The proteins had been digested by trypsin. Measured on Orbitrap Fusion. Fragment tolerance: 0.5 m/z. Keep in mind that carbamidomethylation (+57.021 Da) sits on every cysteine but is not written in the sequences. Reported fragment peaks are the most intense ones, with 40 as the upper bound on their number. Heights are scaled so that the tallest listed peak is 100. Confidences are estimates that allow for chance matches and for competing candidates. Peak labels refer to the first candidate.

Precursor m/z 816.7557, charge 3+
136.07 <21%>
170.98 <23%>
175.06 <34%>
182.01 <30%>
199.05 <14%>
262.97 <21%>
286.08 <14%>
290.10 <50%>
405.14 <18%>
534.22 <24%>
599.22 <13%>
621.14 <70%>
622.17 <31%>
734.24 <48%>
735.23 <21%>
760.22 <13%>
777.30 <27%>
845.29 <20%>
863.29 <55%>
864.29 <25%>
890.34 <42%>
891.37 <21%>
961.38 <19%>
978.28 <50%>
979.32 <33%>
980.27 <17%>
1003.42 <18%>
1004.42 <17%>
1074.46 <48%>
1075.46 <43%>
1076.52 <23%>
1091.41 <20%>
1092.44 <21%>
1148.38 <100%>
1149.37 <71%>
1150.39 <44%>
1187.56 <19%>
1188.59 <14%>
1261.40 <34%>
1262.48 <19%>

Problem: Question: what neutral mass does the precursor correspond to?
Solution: 2447.245 Da, the result of (m/z minus 1.00728) times 3.

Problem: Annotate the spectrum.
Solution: 175.06 y1 +R | 290.10 y2 +D | 405.14 y3 +D | 621.14 y5 +SE | 734.24 y6 +L | 863.29 y7 +E | 978.28 y8 +D | 1091.41 y9 +L | 1148.38 y10 +G | 1261.40 y11 +L | 777.30 b6 | 890.34 b7 +I | 1003.42 b8 +I | 1074.46 b9 +A | 1187.56 b10 +I | 845.29 y7-H2O | 961.38 y8-NH3 | 760.22 b6-NH3 | 534.22 b4 or y4 | 136.07 imm. Y | 622.17 y5+i | 735.23 y6+i | 864.29 y7+i | 891.37 b7+i | 979.32 y8+i | 1149.37 y10+i | 1188.59 b10+i | 1262.48 y11+i

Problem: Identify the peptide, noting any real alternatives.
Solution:
1. YKELQDIIAILGLDELSEDDR - firm, 99%

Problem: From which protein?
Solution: ATP synthase subunit beta (atpD, Q10Z38), residues 388 to 408.

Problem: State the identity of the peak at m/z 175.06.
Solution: The peak at m/z 175.06 is y1: the last residue (R), charge 1+.

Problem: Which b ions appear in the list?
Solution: b6, b7, b8, b9 and b10.

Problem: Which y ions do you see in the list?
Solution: y1, y2, y3, y5, y6, y7, y8, y9, y10 and y11.